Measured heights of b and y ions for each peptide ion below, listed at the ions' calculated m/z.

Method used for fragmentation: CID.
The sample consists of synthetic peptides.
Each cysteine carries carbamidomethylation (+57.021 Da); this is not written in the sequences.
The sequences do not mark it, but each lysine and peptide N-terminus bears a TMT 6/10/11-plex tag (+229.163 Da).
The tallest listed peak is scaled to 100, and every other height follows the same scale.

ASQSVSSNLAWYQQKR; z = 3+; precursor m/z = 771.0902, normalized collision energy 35
301.207: 16 b1
388.239: 9 b2
516.298: 22 b3
532.377: 6 y2
569.322: 22 y6 2+
603.330: 25 b4
604.841: 16 y7 2+
660.435: 22 y3
661.383: 12 y8 2+
702.398: 38 b5
718.404: 97 y9 2+
788.494: 22 y4
789.430: 12 b6
805.436: 28 y11 2+
854.970: 19 y12 2+
876.462: 6 b7
898.486: 47 y13 2+
951.557: 22 y5
962.516: 16 y14 2+
990.505: 22 b8
1006.032: 100 y15 2+
1069.076: 59 b15 2+
1103.589: 9 b9
1137.637: 25 y6
1174.627: 28 b10
1208.674: 19 y7
1360.706: 6 b11
1435.801: 3 y9
1523.769: 3 b12

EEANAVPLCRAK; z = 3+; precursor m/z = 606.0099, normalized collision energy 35
359.213: 31 b1
376.276: 46 y1
447.313: 54 y2
487.294: 92 y6 2+
488.255: 69 b2
536.829: 23 y7 2+
559.292: 31 b3
572.347: 46 y8 2+
629.369: 23 y9 2+
664.887: 77 y10 2+
673.335: 46 b4
685.358: 46 b10 2+
720.877: 31 b11 2+
729.408: 62 y11 2+
744.373: 100 b5
763.445: 15 y4
843.441: 100 b6
973.581: 54 y6
1053.578: 8 b8

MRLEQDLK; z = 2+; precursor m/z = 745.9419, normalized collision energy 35
361.211: 2 b1
376.276: 10 y1
489.360: 100 y2
501.766: 8 b6 2+
517.312: 6 b2
558.308: 1 b7 2+
565.840: 3 y7 2+
604.387: 4 y3
630.396: 2 b3
759.438: 14 b4
861.488: 3 y5
887.497: 4 b5
974.572: 8 y6
1002.524: 94 b6
1115.608: 7 b7
1130.673: 1 y7

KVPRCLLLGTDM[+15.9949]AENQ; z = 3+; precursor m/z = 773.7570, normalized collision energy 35
261.119: 6 y2
343.752: 2 b2 2+
461.199: 1 y4
470.329: 1 b4 2+
587.428: 2 b1
606.886: 7 b6 2+
608.234: 5 y5
663.428: 26 b7 2+
686.497: 2 b2
719.970: 57 b8 2+
723.261: 2 y6
748.481: 12 b9 2+
799.005: 15 b10 2+
817.387: 1 y14 2+
856.518: 64 b11 2+
881.331: 4 y8
930.036: 25 b12 2+
939.650: 1 b4
965.555: 38 b13 2+
994.415: 4 y9
1030.076: 100 b14 2+
1087.097: 57 b15 2+
1107.499: 1 y10

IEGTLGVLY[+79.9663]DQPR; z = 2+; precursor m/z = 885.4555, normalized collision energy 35
272.172: 8 y2
343.254: 24 b1
400.230: 91 y3
436.189: 1 y6 2+
472.297: 56 b2
485.723: 1 y7 2+
514.234: 1 y8 2+
515.257: 7 y4
529.318: 13 b3
570.776: 3 y9 2+
621.300: 15 y10 2+
630.366: 32 b4
649.811: 3 y11 2+
714.332: 6 y12 2+
743.450: 49 b5
758.287: 20 y5
800.472: 51 b6
871.371: 37 y6
899.540: 37 b7
970.439: 17 y7
1012.624: 23 b8
1027.461: 69 y8
1140.545: 20 y9
1241.593: 12 y10
1255.654: 14 b9
1298.614: 51 y11
1370.681: 100 b10
1427.657: 11 y12
1498.739: 24 b11
1595.792: 10 b12

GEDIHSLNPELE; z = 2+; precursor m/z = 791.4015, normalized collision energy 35
261.145: 4 y2
416.234: 2 b2
434.722: 4 b6 2+
487.240: 40 y4
491.264: 2 b7 2+
531.261: 30 b3
548.285: 47 b8 2+
583.788: 2 y10 2+
596.812: 6 b9 2+
601.283: 12 y5
644.345: 12 b4
661.333: 100 b10 2+
714.367: 1 y6
717.875: 74 b11 2+
781.404: 14 b5
801.399: 1 y7
868.436: 8 b6
938.458: 5 y8
981.520: 25 b7
1051.542: 14 y9
1095.563: 100 b8
1166.569: 1 y10